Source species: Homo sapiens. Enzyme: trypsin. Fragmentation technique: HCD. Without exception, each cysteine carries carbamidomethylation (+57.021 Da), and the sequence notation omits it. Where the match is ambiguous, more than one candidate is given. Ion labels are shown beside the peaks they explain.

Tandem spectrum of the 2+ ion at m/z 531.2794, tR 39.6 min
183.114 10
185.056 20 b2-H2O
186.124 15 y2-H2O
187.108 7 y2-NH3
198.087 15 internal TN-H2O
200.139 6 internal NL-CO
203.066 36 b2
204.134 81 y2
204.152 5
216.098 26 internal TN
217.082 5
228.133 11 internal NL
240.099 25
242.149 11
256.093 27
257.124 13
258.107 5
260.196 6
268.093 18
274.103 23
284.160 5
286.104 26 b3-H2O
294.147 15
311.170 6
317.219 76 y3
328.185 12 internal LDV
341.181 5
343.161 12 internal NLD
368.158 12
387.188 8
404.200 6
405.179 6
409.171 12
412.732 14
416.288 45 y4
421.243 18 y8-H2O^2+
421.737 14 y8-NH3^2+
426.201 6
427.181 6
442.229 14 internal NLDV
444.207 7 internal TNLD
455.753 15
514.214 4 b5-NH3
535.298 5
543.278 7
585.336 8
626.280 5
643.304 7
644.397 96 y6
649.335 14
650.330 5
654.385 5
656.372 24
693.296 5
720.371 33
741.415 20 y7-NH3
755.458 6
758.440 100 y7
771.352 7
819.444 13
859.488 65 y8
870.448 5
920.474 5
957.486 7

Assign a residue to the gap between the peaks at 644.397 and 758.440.
Gap of 114.043 observed, consistent with residue mass 114.043 for asparagine (N).

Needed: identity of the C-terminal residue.
It is lysine (K).

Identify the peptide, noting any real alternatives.
  DSTNLDVLGK	0.99